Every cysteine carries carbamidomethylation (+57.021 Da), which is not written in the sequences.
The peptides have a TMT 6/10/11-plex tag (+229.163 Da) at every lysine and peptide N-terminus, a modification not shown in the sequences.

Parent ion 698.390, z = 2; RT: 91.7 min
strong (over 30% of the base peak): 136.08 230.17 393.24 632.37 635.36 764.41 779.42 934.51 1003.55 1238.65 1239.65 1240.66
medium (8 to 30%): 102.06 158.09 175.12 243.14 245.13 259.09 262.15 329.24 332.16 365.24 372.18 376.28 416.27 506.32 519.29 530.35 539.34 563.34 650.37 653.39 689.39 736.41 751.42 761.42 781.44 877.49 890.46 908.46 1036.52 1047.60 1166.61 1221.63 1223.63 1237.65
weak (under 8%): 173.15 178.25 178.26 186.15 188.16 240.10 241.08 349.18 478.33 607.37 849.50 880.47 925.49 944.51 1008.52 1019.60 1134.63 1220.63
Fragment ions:
y1 +R	175.12
y2 +S	262.15
y3 +S	349.18
y5 +GL	519.29
y6 +L	632.37
y7 +E	761.42
y8 +E	890.46
y9 +L	1003.55
b1 +Y	393.24
b2 +L	506.32
b3 +E	635.36
b4 +E	764.41
b5 +L	877.49
b6 +G	934.51
b7 +L	1047.60
b8 +S	1134.63
y1-17	158.09
y2-17	245.13
y3-17	332.16
a1	365.24
a2	478.33
a3	607.37
a4	736.41
a5	849.50
a7	1019.60
parent-18^2+	689.39
int EE-18	241.08
int LE	243.14
int EE	259.09
int LEE	372.18
immonium E	102.06
immonium Y	136.08
cleaved tag	230.17
Proposed sequence: YLEELGLSSR
Estimated probability: 0.99
Formula: C59[13C]4H103N14[15N]O20
Calculated mass: 1394.7608 Da
Intensity explained: 59%
Backbone bonds with an ion: 9 of 9
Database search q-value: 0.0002
Taxon: Desulfitobacterium hafniense
Residues the ladder does not order: none
Probable co-eluting peptide: VSFSEEQLYQNYK/3 at m/z 698.37, with y1 376.28, b2 416.27, y2 539.34, b3 563.34, b4 650.37, y3 653.39, b5 779.42, y4 781.44, b6 908.46, y5 944.51, b7 1036.52

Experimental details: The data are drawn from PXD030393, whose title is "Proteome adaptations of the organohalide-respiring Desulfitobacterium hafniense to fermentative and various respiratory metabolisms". This sample is of Desulfitobacterium hafniense DCB-2 origin. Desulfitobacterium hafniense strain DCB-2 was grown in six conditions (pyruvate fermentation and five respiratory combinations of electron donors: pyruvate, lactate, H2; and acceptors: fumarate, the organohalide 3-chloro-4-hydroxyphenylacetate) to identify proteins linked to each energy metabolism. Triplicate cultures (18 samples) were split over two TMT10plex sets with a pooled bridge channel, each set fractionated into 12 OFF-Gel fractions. Sample conditions: strain: DCB-2; material: cells; extract: OFF-Gel peptide fraction; fraction: 02. Digestion: trypsin. For these measurements the instrument was Orbitrap Fusion Lumos and fragmentation was done by HCD.